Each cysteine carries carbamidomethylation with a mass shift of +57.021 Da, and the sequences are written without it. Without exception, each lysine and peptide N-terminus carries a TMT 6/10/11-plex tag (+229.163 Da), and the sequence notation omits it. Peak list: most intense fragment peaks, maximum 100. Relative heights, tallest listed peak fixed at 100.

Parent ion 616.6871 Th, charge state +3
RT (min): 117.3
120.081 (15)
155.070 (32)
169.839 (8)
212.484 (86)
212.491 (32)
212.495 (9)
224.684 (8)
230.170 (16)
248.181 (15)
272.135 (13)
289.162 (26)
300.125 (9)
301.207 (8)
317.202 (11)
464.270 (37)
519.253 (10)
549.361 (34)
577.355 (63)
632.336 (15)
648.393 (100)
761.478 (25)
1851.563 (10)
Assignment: SFIAILDNLLTENR (99%)
Molecular formula: C80[13C]4H139N20[15N]O25
Calculated monoisotopic mass: 1847.0356 Da
Mass error: +2.1 ppm
Intensity explained: 63%
Bond coverage: 8 of 13
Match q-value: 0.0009
From protein: Cytochrome P450 2D9 (Cyp2d9, P11714)
Position in protein: 249-262
Taxon: Mus musculus
Precursor neutral mass: 1847.039 Da
Fragment ions:
120.081  immonium F
230.170  intact tag
272.135  y2-NH3
289.162  y2
317.202  b1
464.270  b2
519.253  y4
549.361  a3
577.355  b3
632.336  y5
648.393  b4
761.478  b5

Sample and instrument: The sample is from Mus musculus. The sample: material: liver. The protease used was trypsin. The mass spectrometer was Q Exactive HF.